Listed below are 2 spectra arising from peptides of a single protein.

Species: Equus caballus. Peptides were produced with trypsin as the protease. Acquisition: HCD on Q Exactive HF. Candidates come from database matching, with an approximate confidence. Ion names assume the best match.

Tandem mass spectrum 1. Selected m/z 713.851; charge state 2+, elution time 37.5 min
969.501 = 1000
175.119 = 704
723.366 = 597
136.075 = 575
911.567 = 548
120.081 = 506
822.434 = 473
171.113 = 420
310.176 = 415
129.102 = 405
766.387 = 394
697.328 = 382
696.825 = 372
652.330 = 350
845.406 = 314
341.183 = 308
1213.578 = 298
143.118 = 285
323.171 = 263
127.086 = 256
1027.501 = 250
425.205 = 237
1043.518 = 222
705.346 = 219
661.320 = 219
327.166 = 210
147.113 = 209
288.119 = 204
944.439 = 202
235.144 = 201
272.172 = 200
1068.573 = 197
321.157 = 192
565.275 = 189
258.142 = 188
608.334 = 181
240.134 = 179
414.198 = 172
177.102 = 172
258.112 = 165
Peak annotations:
175.119 y1
766.387 y6
1027.501 y8
1213.578 y9
661.320 b4
845.406 b6
321.157 y2-NH3
565.275 y4-NH3
414.198 b6-H2O++
705.346 p-NH3++
120.081 imm. F
136.075 imm. Y
Proposed peptide: [Carbamidomethyl]-RWNFPSPFYR
Chance of being right: 0.85
Could also be: anything else 0.15

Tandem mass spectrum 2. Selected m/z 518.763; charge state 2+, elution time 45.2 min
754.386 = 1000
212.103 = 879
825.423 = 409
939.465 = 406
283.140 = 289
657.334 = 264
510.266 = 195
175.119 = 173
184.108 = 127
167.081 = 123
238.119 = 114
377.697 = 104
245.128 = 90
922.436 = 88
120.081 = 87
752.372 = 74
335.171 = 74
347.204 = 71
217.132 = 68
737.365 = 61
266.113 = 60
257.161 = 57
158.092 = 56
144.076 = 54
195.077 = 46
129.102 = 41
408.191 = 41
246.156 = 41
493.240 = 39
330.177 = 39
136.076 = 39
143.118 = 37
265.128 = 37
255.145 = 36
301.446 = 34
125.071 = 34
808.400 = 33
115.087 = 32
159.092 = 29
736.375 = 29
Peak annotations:
175.119 y1
246.156 y2
347.204 y3
510.266 y4
657.334 y5
754.386 y6
377.697 y6++
825.423 y7
939.465 y8
212.103 b2
283.140 b3
158.092 y1-NH3
330.177 y3-NH3
493.240 y4-NH3
736.375 y6-H2O
737.365 y6-NH3
808.400 y7-NH3
922.436 y8-NH3
195.077 b2-NH3
265.128 b3-H2O
266.113 b3-NH3
184.108 a2
255.145 a3
217.132 internal-PF-CO
245.128 internal-PF
408.191 internal-PFY
120.081 imm. F
136.076 imm. Y
Proposed peptide: PNAPFYTAR
Chance of being right: 0.99
Could also be: nothing close

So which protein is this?
Tartrate-resistant acid phosphatase type 5 (ACP5, F6WFF6).

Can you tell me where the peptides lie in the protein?
PNAPFYTAR (38-46), RWNFPSPFYR (129-138).

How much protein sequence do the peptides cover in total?
They cover 19 of 335 residues (6%).